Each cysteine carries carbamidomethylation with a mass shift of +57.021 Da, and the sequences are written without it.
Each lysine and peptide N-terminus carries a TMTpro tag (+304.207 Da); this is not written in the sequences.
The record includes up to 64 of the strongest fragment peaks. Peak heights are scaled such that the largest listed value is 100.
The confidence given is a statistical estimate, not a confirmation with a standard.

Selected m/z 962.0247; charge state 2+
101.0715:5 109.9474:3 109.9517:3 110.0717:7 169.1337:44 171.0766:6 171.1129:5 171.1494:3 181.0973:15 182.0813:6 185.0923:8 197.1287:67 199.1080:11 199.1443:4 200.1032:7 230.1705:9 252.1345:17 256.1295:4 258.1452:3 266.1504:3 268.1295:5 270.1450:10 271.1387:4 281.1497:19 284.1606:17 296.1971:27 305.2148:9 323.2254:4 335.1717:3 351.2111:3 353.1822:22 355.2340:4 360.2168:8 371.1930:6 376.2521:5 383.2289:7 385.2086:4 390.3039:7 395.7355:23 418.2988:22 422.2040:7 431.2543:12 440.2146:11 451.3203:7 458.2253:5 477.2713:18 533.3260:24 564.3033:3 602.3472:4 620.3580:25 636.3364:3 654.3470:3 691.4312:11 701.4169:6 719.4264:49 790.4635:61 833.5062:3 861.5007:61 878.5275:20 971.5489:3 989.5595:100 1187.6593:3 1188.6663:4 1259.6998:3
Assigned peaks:
101.07  imm(Q)
169.13  PV-CO internal
171.11  VA internal
171.15  VV-CO internal
181.10  PT-H2O internal
182.08  y1
185.09  SP internal
197.13  PV internal
199.11  PT internal
199.14  VV internal
200.10  AQ internal
252.13  PTA-H2O internal
258.15  SVA internal
266.15  SPV-H2O internal
270.15  PTA internal
271.14  AAQ internal
281.15  y2
284.16  SPV internal
296.20  PVV internal
305.21  whole tag
371.19  PTAT internal
383.23  SPVV internal
385.21  TSPV internal
390.30  a1
418.30  b1
458.23  PTATS internal
477.27  y4
533.33  b2
564.30  y5
602.35  b3-H2O
620.36  b3
691.43  a4
701.42  b4-H2O
719.43  b4
790.46  b5
833.51  a6
861.50  b6
971.55  b7-H2O
989.56  b7
1187.66  b9
1188.67  b9 13C
Leading candidate: IDSVAAQPTATSPVVY [confident]
Chemical formula: C80[13C]7H140N18[15N]2O28
Precursor mass error: +1.4 ppm
Intensity explained: 80%
Backbone bonds with an ion: 12 of 15
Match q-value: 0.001
Taxon: Homo sapiens

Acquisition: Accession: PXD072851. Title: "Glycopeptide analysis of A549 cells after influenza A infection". The sample: organism: Homo sapiens; influenza A virus; strain: A549; material: cells; fraction: F14. Digest: trypsin. Fragmentation = HCD.